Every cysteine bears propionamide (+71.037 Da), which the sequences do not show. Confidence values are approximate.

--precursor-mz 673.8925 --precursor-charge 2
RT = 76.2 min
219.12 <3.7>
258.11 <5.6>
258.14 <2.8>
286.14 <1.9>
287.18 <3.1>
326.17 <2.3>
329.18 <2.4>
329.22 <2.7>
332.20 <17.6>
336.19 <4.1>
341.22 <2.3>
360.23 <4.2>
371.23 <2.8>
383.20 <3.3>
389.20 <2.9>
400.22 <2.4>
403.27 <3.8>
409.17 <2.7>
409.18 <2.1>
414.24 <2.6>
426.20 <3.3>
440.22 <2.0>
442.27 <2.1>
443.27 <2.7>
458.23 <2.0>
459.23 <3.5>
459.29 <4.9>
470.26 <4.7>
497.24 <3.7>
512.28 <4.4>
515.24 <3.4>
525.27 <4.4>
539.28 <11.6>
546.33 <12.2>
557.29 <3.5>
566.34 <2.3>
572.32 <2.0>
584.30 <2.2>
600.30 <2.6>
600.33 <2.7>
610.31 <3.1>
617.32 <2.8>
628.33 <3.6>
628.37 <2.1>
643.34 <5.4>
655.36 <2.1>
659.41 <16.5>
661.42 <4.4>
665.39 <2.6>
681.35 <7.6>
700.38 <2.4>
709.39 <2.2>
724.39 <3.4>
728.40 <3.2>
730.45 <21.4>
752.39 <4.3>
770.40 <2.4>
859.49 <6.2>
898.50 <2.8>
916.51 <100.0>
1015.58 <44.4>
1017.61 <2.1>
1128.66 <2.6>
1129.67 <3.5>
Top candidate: FALVGEALSVAAAK (prob. 0.99)
Monoisotopic mass: 1345.7606 Da; Precursor mass error: +7.3 ppm; Cleavages seen: 9 of 13; Protein: Netrin receptor UNC5A (UNC5A, Q6ZN44); Protein positions: 578-591; Organism: Homo sapiens; Observed mass: 1345.770 Da; Order not shown by the fragments: F1-A2, A11-K14
Fragment ions:
219.12 <3.7> b(2)
258.11 <5.6> internal-GEA
258.14 <2.8> unknown
286.14 <1.9> unknown
287.18 <3.1> unknown
326.17 <2.3> unknown
329.18 <2.4> internal-SVAA
329.22 <2.7> unknown
332.20 <17.6> b(3)
336.19 <4.1> unknown
341.22 <2.3> internal-ALVG
360.23 <4.2> y(4)
371.23 <2.8> unknown
383.20 <3.3> unknown
389.20 <2.9> unknown
400.22 <2.4> unknown
403.27 <3.8> unknown
409.17 <2.7> unknown
409.18 <2.1> unknown
414.24 <2.6> unknown
426.20 <3.3> unknown
440.22 <2.0> unknown
442.27 <2.1> y(5)-NH3
443.27 <2.7> unknown
458.23 <2.0> unknown
459.23 <3.5> unknown
459.29 <4.9> y(5)
470.26 <4.7> unknown
497.24 <3.7> unknown
512.28 <4.4> unknown
515.24 <3.4> unknown
525.27 <4.4> unknown
539.28 <11.6> unknown
546.33 <12.2> y(6)
557.29 <3.5> unknown
566.34 <2.3> unknown
572.32 <2.0> unknown
584.30 <2.2> unknown
600.30 <2.6> unknown
600.33 <2.7> unknown
610.31 <3.1> unknown
617.32 <2.8> b(6)
628.33 <3.6> unknown
628.37 <2.1> unknown
643.34 <5.4> unknown
655.36 <2.1> unknown
659.41 <16.5> y(7)
661.42 <4.4> unknown
665.39 <2.6> p-NH3^2+
681.35 <7.6> unknown
700.38 <2.4> unknown
709.39 <2.2> unknown
724.39 <3.4> unknown
728.40 <3.2> unknown
730.45 <21.4> y(8)
752.39 <4.3> unknown
770.40 <2.4> unknown
859.49 <6.2> y(9)
898.50 <2.8> y(10)-H2O
916.51 <100.0> y(10)
1015.58 <44.4> y(11)
1017.61 <2.1> unknown
1128.66 <2.6> y(12)
1129.67 <3.5> y(12) isotope

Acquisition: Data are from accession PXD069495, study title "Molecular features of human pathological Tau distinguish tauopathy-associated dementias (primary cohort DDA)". The sample under study is from Homo sapiens. The sample: material: cerebral cortex; clinical group: chronic traumatic encephalopathy; extract: sarkosyl-insoluble fraction. Enzymatic digestion was performed using trypsin. The measurements were made on timsTOF Pro.